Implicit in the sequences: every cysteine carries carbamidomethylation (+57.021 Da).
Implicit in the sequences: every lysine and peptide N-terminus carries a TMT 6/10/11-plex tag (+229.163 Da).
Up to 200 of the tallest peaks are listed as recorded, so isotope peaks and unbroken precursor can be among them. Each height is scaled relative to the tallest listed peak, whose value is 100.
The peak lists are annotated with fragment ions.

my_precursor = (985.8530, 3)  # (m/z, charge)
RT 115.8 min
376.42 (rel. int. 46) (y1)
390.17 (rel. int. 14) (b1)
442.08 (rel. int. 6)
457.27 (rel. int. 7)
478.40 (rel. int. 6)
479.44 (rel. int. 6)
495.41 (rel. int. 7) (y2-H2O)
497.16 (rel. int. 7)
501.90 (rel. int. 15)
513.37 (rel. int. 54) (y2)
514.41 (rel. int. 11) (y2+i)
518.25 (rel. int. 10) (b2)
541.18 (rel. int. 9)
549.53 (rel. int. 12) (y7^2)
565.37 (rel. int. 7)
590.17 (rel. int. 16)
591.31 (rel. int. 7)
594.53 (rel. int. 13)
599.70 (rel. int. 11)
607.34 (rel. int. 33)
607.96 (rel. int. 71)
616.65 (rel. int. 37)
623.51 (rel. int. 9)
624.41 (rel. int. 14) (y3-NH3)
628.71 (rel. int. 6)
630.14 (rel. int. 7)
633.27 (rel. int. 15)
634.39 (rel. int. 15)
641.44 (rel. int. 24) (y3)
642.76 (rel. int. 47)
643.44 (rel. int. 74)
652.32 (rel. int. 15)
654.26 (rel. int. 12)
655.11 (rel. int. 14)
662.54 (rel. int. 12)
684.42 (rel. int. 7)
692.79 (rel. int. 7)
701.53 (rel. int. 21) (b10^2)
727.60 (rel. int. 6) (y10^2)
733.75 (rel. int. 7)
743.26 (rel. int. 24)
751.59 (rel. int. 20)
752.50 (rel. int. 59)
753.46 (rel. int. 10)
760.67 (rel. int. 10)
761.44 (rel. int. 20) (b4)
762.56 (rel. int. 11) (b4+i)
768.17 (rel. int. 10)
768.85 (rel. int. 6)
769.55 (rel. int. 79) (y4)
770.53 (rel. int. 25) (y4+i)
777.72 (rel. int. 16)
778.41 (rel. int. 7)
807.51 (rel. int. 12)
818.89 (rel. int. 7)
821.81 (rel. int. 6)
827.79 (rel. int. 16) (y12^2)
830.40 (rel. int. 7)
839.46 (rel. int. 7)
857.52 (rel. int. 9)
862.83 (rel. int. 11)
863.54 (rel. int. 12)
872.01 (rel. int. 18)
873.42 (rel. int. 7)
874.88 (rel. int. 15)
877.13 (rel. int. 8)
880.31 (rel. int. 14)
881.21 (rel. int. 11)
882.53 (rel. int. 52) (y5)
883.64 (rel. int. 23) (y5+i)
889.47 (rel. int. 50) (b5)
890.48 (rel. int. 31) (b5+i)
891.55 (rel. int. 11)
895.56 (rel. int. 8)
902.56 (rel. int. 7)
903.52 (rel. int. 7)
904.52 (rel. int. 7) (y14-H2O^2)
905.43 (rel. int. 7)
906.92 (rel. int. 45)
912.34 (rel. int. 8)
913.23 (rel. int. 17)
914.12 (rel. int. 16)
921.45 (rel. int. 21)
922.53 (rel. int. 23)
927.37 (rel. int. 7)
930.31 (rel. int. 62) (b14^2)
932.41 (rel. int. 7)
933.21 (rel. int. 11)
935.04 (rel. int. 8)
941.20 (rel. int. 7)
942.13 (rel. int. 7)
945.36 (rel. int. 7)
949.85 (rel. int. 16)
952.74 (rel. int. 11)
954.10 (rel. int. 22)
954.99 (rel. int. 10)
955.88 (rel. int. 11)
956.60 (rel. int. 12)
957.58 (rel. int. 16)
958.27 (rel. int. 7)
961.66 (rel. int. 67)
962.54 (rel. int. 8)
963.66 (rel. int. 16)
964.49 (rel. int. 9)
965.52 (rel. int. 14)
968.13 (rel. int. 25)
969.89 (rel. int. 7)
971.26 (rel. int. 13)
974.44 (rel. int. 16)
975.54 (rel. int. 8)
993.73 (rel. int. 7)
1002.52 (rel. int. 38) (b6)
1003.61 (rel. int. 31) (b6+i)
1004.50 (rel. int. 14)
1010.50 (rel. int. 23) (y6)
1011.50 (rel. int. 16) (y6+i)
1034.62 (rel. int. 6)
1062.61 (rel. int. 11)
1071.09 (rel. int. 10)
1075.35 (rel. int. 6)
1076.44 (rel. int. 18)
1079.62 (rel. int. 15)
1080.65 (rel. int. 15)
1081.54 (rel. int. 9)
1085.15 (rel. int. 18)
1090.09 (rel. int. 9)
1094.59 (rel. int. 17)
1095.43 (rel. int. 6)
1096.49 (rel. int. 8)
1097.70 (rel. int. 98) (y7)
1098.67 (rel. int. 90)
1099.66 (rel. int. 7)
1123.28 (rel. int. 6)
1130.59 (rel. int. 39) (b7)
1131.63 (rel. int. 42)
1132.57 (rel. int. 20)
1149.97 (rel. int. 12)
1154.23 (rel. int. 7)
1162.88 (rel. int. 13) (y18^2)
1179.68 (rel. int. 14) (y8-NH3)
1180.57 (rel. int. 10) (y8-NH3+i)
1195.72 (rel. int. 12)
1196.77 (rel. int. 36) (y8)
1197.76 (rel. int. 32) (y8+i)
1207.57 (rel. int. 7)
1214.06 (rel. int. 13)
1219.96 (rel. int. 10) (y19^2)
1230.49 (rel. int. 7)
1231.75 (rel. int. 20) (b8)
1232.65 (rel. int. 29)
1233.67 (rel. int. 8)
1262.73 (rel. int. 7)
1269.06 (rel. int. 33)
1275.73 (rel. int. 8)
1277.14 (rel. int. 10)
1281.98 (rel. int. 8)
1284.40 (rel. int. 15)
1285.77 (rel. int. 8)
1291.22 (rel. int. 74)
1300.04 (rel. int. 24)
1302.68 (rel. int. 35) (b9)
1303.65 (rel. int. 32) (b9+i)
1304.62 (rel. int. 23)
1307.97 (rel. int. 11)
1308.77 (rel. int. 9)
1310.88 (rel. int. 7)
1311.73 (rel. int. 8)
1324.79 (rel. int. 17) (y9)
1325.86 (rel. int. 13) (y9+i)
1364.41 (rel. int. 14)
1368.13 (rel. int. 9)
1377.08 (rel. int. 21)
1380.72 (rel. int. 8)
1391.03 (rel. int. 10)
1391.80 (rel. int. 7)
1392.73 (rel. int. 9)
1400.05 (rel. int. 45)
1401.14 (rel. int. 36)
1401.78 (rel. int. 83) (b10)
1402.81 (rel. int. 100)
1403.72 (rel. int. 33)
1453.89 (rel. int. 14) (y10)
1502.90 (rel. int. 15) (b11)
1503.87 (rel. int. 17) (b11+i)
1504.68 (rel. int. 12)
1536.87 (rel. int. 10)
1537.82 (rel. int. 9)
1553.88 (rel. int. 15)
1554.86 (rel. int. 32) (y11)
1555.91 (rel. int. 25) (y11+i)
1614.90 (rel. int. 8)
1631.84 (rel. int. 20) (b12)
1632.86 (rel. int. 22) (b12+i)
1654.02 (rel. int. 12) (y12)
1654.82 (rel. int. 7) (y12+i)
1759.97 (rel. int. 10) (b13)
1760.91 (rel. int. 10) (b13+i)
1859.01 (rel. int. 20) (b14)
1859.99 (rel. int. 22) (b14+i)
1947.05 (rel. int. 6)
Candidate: CQNEQLQTAVTQ(deam)QVSQIQQHK
Certainty: 50%
Alternatives: CQNEQLQ(deam)TAVTQQVSQIQQHK, 25%; CQNEQLQTAVTQQ(deam)VSQIQQHK, 10%; CQN(deam)EQLQTAVTQQVSQIQQHK, 5%
The fragments leave the site open.
Protein match: General vesicular transport factor p115 (USO1, O60763); Protein's organism: Homo sapiens; Observed mass: 2954.537 Da

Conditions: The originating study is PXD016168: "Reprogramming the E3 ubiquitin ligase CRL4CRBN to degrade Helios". Species: Homo sapiens. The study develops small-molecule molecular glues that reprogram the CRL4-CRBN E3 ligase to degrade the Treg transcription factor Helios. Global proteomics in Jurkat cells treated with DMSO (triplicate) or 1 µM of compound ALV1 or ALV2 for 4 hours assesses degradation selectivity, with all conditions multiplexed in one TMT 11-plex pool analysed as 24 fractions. Sample details: run type: fraction series; strain: Jurkat; material: cells; health: T-cell acute lymphoblastic leukemia cell line; time: 4 hours; tmt channels: vehicle (DMSO) x3, ALV1 1 µM, ALV2 1 µM; fraction: 15. The digestion used trypsin. How were the spectra acquired? On Orbitrap Fusion Lumos, using CID. Expect fragment mass errors of up to 0.5 m/z.